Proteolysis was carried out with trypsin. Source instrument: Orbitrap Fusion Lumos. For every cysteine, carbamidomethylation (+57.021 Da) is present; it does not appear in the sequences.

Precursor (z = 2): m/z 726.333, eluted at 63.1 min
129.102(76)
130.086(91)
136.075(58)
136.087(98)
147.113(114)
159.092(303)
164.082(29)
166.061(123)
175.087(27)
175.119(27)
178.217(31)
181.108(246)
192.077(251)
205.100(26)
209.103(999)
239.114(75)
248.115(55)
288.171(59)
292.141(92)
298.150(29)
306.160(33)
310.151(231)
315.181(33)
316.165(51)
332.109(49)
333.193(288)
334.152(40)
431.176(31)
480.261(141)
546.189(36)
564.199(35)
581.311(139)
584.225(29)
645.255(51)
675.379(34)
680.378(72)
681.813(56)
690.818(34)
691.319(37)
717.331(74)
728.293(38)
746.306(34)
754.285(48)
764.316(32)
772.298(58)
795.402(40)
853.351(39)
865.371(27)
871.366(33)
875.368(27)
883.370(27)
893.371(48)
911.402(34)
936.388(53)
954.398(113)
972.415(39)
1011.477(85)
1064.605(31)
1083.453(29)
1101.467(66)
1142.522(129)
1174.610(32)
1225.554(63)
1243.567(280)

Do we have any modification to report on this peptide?
No, nothing to report.

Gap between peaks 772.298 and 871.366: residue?
Taking the difference yields 99.068, in agreement with valine (V), residue mass 99.068.

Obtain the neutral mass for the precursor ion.
1450.651 Da, where the mass equals 2 times (m/z − 1.00728).

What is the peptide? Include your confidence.
1) AHTMTDDVTFWK (confidence 99%)

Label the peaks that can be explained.
129.102 = y1-H2O+, 130.086 = y1-NH3+, 147.113 = y1+, 159.092 = W immonium, 181.108 = a2+, 209.103 = b2+, 239.114 = int(HT), 292.141 = b3-H2O+, 310.151 = b3+, 315.181 = y2-H2O+, 316.165 = y2-NH3+, 332.109 = int(TDD), 333.193 = y2+, 431.176 = int(TDDV), 480.261 = y3+, 581.311 = y4+, 680.378 = y5+, 681.813 = y11-H2O++, 690.818 = y11++, 691.319 = y11++ iso1, 717.331 = prec-H2O++, 754.285 = b7-H2O+, 772.298 = b7+, 795.402 = y6+, 853.351 = b8-H2O+, 871.366 = b8+, 954.398 = b9-H2O+, 972.415 = b9+, 1011.477 = y8+, 1101.467 = b10-H2O+, 1142.522 = y9+, 1225.554 = y10-H2O+, 1243.567 = y10+

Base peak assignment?
The annotation at m/z 209.103 is b2+, which stands for the first 2 residues (AH), charge 1+.

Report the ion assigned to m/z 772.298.
The ion b7+ accounts for m/z 772.298: the first 7 residues (AHTMTDD), charge 1+.

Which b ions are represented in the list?
b2, b3, b7, b8 and b9.

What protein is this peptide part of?
Clathrin heavy chain 1 (CLTC, Q00610), residues 101 to 112.